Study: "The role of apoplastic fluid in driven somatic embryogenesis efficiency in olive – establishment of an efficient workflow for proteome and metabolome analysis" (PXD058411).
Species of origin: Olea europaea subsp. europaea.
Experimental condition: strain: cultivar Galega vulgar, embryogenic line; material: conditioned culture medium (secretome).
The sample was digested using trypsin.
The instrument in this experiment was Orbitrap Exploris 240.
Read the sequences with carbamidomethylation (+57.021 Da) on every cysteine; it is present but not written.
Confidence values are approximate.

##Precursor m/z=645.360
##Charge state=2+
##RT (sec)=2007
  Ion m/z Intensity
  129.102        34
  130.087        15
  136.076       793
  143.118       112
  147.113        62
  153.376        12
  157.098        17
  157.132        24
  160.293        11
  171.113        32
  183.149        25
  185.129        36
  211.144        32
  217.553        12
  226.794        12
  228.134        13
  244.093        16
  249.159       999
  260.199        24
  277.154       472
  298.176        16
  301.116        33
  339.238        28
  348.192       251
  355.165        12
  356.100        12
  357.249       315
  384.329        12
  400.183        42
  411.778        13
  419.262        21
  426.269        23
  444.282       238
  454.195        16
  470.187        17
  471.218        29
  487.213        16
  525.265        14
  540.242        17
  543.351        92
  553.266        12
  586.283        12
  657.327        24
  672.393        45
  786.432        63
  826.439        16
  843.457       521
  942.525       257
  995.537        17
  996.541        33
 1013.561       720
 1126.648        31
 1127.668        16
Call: YIAVGNEVSPLK
Estimated confidence: 99%
Alternative assignments: none
Modified residues: none; Formula: C59H96N14O18; Calculated mass: 1288.7027 Da; Intensity explained: 94%; Cleavages seen: 11 of 11; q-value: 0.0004; Neutral mass: 1288.705 Da; Order taken from the database: none
Fragment annotation:
- y1, 147.113
- y2, 260.199
- y3, 357.249
- y4, 444.282
- y5, 543.351
- y6, 672.393
- y7, 786.432
- y8, 843.457
- y9, 942.525
- y10, 1013.561
- y11, 1126.648
- b2, 277.154
- b3, 348.192
- y1-18, 129.102
- y1-17, 130.087
- y3-18, 339.238
- y4-18, 426.269
- y10-17, 996.541
- a2, 249.159
- internal AV-28, 143.118
- internal VG, 157.098
- internal IA-28, 157.132
- internal AV, 171.113
- internal PL-28, 183.149
- internal IA, 185.129
- internal PL, 211.144
- internal AVG, 228.134
- internal NE, 244.093
- internal SPL, 298.176
- internal GNE, 301.116
- internal VGNE, 400.183
- Imm-Y, 136.076